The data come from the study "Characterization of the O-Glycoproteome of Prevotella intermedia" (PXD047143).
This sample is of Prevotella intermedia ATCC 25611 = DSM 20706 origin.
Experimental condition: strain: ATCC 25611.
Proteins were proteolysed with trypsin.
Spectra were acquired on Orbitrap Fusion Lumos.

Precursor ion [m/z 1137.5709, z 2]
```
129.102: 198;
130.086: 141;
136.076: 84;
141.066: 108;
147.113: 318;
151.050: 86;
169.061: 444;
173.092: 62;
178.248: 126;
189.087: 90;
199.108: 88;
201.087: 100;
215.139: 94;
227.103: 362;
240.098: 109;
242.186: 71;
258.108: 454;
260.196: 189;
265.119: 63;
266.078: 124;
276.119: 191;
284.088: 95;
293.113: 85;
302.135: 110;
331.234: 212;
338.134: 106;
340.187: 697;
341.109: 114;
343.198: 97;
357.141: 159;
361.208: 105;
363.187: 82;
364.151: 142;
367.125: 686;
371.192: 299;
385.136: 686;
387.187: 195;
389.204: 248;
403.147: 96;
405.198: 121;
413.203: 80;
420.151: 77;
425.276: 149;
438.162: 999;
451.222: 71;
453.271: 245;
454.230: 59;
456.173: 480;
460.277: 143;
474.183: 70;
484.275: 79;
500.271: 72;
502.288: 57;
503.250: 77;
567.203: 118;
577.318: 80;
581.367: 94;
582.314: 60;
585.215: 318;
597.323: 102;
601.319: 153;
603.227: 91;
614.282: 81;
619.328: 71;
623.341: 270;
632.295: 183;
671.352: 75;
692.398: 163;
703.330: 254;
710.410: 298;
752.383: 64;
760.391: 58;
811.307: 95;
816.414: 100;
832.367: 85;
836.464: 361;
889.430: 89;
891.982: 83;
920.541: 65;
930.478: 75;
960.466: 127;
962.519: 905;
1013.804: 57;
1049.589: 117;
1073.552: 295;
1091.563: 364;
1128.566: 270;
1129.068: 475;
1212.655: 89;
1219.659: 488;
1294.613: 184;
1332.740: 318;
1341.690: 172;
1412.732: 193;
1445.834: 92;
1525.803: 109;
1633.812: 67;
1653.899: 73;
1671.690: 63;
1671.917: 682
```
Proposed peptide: [Acetyl]-GSDTAEPELIKEPLEYEAIK
Match confidence: strong
Competing matches: none in contention
Modifications: acetylation on the N-terminus
Elemental formula: C101H160N22O37
Theoretical neutral mass: 2273.1315 Da
Share of listed intensity explained: 60%
Cleavages seen: 14 of 19
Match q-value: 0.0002
Precursor neutral mass: 2273.127 Da
Order not fixed by the main ion series: G1-T4, P7-E8, P13-L14
Interpreted peaks:
* 129.10 = y1-H2O
* 130.09 = y1-NH3
* 136.08 = Imm-Y
* 147.11 = y1
* 169.06 = b2-H2O
* 173.09 = TA internal
* 199.11 = EP-CO internal
* 201.09 = AE internal
* 227.10 = EP internal
* 242.19 = y2-H2O
* 260.20 = y2
* 265.12 = EY-CO internal
* 284.09 = b3-H2O
* 293.11 = EY internal
* 302.14 = TAE internal
* 331.23 = y3
* 340.19 = PEL internal
* 364.15 = YEA internal
* 385.14 = b4-H2O
* 403.15 = b4
* 453.27 = PELI internal
* 456.17 = b5-H2O
* 460.28 = y4
* 474.18 = b5
* 503.25 = PLEY internal
* 581.37 = PELIK internal
* 585.22 = b6-H2O
* 603.23 = b6
* 623.34 = y5
* 632.30 = PLEYE internal
* 703.33 = PLEYEA internal
* 710.41 = PELIKE internal
* 752.38 = y6
* 811.31 = b8-H2O
* 836.46 = y14^2
* 891.98 = y15-H2O^2
* 962.52 = y8
* 1073.55 = y9-H2O
* 1091.56 = y9
* 1128.57 = p-H2O^2
* 1129.07 = p-NH3^2
* 1219.66 = y10
* 1294.61 = b12-H2O
* 1332.74 = y11
* 1445.83 = y12
* 1653.90 = y14-H2O
* 1671.92 = y14